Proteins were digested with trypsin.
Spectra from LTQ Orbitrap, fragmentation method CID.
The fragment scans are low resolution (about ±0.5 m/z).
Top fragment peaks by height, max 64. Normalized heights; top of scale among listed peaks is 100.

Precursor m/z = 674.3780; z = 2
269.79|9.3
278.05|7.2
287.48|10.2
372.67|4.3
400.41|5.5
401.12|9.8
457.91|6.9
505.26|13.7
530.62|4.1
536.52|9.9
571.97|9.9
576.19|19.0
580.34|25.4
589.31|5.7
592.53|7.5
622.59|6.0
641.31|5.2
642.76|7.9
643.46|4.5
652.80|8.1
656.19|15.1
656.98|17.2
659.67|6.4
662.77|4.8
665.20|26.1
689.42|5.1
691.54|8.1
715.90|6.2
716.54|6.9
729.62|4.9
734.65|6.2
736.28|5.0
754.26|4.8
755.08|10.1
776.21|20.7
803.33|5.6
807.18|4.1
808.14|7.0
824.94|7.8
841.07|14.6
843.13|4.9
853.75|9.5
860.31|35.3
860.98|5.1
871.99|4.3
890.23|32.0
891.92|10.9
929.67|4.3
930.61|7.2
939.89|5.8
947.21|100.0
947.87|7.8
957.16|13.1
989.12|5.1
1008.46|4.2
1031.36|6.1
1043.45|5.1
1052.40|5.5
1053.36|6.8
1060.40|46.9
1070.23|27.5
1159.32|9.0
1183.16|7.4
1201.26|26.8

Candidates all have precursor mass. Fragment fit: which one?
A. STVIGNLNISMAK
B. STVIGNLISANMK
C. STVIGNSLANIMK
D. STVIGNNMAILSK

The answer is STVIGNSLANIMK, option C. Matches (b and y ions) = 11 for A, 13 for B, 19 for C and 12 for D.

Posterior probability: 99%
Fragment annotation:
278.05,y2
505.26,y4
576.19,y5
776.21,y7
890.23,y8
947.21,y9
1060.40,y10
530.62,y10^2+
1159.32,y11
580.34,y11^2+
401.12,b4
457.91,b5
571.97,b6
843.13,b9
957.16,b10
1070.23,b11
1201.26,b12
1043.45,y10-NH3
269.79,b3-H2O
754.26,b8-H2O
755.08,b8-NH3
1052.40,b11-H2O
1053.36,b11-NH3
665.20,precursor-H2O^2+